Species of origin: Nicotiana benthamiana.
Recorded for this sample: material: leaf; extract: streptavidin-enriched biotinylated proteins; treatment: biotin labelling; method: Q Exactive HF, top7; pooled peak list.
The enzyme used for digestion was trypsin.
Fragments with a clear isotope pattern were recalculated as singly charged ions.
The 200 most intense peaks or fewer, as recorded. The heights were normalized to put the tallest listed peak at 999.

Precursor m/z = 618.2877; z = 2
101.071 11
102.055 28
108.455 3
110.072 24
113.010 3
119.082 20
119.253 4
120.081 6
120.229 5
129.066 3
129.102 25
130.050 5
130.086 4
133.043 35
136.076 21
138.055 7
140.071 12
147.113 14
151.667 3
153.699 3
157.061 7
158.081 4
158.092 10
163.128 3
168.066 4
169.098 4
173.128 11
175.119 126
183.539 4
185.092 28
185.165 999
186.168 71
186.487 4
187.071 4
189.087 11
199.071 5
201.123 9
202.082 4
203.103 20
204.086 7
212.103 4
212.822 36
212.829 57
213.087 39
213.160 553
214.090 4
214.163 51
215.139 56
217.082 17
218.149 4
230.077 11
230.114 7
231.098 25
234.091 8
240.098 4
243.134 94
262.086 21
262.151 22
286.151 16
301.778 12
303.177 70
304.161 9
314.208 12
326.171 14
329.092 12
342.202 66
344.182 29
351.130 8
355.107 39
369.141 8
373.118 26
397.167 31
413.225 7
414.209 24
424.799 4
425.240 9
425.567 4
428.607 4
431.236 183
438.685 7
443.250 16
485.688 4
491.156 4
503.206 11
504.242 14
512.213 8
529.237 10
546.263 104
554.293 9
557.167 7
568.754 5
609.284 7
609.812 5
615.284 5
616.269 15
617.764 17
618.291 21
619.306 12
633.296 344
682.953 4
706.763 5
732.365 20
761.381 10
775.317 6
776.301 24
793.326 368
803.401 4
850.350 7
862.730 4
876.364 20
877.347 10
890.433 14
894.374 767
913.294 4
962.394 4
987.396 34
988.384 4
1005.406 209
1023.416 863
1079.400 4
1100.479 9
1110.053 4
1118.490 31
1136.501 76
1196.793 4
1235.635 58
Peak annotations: imm Q at 101.071, imm E at 102.055, imm C(cam) at 133.043, y1-NH3 at 158.092, y1 at 175.119, a2 at 185.165, a2 13C at 186.168, internal-ET-CO at 203.103, internal-ET-H2O at 213.087, b2 at 213.160, internal-ET-H2O 13C at 214.090, b2 13C at 214.163, internal-LE-CO at 215.139, internal-ET at 231.098, internal-TC(cam)-CO at 234.091, internal-LE at 243.134, internal-TC(cam) at 262.086, y2-NH3 at 286.151, y2 at 303.177, a3 at 314.208, internal-LET-H2O at 326.171, b3 at 342.202, internal-LET at 344.182, y6²⁺ at 397.167, y3-H2O at 413.225, y3-NH3 at 414.209, b4-H2O at 425.240, y3 at 431.236, y7-H2O²⁺ at 438.685, b4 at 443.250, internal-C(cam)SDQ at 491.156, y8-H2O²⁺ at 503.206, y8²⁺ at 512.213, y4-NH3 at 529.237, y4 at 546.263, y9²⁺ at 568.754, precursor-H2O²⁺ at 609.284, y5-H2O at 615.284, y5-NH3 at 616.269, precursor²⁺ at 618.291, y5 at 633.296, y6-H2O at 775.317, y6-NH3 at 776.301, y6 at 793.326, y7-H2O at 876.364, y7-NH3 at 877.347, y7 at 894.374, y8-H2O at 1005.406, y8 at 1023.416, y9-H2O at 1118.490, y9 at 1136.501
Suggested sequence: VLETC(cam)SDQQR 0.99
Modified residues: carbamidomethylation on C5
Elemental formula: C48H82N16O20S
Share of listed intensity explained: 87%
Bonds covered: 9 of 9
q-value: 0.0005
Order taken from the database: none